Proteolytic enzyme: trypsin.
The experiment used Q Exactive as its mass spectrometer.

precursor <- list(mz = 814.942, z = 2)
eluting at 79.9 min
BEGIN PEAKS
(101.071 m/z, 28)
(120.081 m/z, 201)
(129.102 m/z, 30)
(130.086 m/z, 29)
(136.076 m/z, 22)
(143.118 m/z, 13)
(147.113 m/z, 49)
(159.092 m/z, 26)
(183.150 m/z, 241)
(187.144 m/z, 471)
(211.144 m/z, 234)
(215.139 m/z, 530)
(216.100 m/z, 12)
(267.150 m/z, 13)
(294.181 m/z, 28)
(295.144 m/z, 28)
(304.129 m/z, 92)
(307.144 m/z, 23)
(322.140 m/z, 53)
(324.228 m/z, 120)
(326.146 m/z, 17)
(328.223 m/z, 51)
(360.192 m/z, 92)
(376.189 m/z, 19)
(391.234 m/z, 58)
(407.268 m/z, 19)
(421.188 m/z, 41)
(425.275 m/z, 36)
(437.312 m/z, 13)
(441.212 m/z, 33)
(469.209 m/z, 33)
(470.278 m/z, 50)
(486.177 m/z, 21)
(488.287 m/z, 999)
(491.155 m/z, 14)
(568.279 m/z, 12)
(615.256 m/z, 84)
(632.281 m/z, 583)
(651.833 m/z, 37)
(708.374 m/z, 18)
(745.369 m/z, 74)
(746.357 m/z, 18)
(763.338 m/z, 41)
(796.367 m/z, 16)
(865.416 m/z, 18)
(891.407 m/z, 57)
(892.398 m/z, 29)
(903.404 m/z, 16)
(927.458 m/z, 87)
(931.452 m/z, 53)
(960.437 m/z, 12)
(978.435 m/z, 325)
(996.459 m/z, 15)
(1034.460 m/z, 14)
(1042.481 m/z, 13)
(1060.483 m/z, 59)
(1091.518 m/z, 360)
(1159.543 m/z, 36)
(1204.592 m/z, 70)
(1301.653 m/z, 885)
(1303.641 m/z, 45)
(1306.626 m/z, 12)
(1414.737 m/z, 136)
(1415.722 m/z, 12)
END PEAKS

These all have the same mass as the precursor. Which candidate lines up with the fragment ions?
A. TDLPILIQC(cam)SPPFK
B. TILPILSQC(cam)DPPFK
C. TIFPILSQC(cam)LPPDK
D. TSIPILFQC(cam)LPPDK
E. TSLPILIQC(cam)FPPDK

Answer: B

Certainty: 99%
Assigned peaks:
147.11,y_1
294.18,y_2
391.23,y_3
488.29,y_4
763.34,y_6
891.41,y_7
978.44,y_8
1091.52,y_9
1204.59,y_10
1301.65,y_11
1414.74,y_12
215.14,b_2
328.22,b_3
425.28,b_4
129.10,y_1-H2O
130.09,y_1-NH3
470.28,y_4-H2O
407.27,b_4-H2O
187.14,a_2
183.15,internal LP-CO
211.14,internal LP
216.10,internal SQ
324.23,internal ILP
437.31,internal ILPI
491.16,internal SQC(cam)D
101.07,immonium Q
120.08,immonium F